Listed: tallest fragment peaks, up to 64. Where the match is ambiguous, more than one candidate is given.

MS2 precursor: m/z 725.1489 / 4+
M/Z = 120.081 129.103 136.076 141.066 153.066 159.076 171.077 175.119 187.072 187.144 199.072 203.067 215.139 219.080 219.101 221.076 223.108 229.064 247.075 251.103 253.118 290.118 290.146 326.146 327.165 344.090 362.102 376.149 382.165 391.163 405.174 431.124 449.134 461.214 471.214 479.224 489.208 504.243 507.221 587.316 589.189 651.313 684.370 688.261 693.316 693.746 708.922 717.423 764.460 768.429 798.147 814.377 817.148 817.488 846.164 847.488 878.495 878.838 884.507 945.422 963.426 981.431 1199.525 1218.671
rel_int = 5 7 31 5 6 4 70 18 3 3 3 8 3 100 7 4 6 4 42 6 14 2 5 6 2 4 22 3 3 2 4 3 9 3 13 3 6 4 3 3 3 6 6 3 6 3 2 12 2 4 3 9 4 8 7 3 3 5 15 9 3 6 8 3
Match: DMDSGTVLFEIKKPPVSERLPINRR
Est. probability: 90%
Lower-ranked matches: none
Chemical formula: C127H213N37O38S; Calculated mass: 2896.5593 Da; Intensity explained: 49%; Bonds covered: 8 of 24; Protein match: Protein unc-119 homolog A (UNC119, Q13432); Location: 95-119; Protein's organism: Homo sapiens; Measured neutral mass: 2896.566 Da
Fragment matches:
  175.12 y1
  717.42 y12^2+
  693.75 y17^3+
  764.46 y19^3+
  798.15 y20^3+
  817.15 y21^3+
  846.16 y22^3+
  884.51 y23^3+
  247.08 b2
  362.10 b3
  449.13 b4
  229.06 b2-H2O
  344.09 b3-H2O
  431.12 b4-H2O
  589.19 b6-H2O
  688.26 b7-H2O
  219.08 a2
  141.07 internal-GT-H2O
  159.08 internal-GT
  203.07 internal-DS
  120.08 imm. F
  817.49 y21^3+ M+1

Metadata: The specimen is from Homo sapiens. enzyme=trypsin. Acquired with HCD fragmentation.